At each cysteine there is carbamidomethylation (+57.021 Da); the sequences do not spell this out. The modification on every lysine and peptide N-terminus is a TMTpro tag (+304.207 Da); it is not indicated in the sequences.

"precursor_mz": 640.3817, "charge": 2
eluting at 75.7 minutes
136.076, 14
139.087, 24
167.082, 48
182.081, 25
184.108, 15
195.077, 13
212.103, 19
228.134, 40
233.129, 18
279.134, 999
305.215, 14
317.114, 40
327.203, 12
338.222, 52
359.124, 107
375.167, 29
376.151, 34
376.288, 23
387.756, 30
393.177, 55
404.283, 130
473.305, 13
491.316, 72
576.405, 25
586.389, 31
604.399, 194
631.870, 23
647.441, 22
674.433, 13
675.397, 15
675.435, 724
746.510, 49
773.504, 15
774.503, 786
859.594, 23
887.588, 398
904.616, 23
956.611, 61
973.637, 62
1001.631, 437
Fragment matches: y1 (182.08), y2 (279.13), y3 (393.18), b1 (404.28), b2 (491.32), b3 (604.40), b4 (675.44), b5 (774.50), b6 (887.59), b7 (1001.63), y3-H2O (375.17), y3-NH3 (376.15), b2-H2O (473.31), b3-H2O (586.39), a1 (376.29), a3 (576.41), a4 (647.44), a5 (746.51), a6 (859.59), a7 (973.64), p-NH3^2 (631.87), int(NP-CO) (184.11), int(NP) (212.10), int(LN) (228.13), int(VLN) (327.20), imm Y (136.08), cleaved tag (305.22)
First choice: VSLAVLNPY [very high]
Monoisotopic mass: 1278.7508 Da
Cleavages seen: 8 of 8
From protein: ATP synthase peripheral stalk subunit OSCP, mitochondrial (Atp5po, Q9DB20)
Residues: 74-82
Organism: Mus musculus
Precursor neutral mass: 1278.749 Da
Termini: one end was not made by the enzyme
Order not fixed by the main ion series: none

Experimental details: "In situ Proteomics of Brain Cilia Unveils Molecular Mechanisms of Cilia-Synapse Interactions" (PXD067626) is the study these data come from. The sample was prepared from Mus musculus. The protease used was trypsin. The technique used to fragment the peptides was HCD.